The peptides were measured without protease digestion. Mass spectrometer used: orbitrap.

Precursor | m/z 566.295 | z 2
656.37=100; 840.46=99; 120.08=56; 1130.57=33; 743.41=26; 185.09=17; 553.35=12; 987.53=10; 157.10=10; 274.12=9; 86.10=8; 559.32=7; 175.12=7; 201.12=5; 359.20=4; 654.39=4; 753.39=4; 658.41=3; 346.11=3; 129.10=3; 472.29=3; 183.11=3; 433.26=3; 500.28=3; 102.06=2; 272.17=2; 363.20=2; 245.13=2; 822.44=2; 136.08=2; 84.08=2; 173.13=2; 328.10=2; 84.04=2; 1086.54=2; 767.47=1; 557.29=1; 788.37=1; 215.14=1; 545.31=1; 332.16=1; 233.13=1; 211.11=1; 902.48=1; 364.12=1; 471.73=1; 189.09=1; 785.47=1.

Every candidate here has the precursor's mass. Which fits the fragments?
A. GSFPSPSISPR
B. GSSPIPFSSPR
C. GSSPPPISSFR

Answer: A
Matched fragment ions of the b and y series: 9 for A, 4 for B and 2 for C.

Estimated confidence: almost certain
Annotated peaks: 86.10 is imm. L/I, 120.08 is imm. F, 157.10 is int PS-CO, 173.13 is int SI-CO, 175.12 is y1, 183.11 is int SI-H2O, 185.09 is int PS, 201.12 is int SI, 245.13 is int FP, 272.17 is y2, 274.12 is b3-H2O, 332.16 is int SFP, 359.20 is y3, 363.20 is y7-H2O++, 472.29 is y4, 557.29 is precursor-H2O++, 559.32 is y5, 656.37 is y6, 743.41 is y7, 840.46 is y8, 987.53 is y9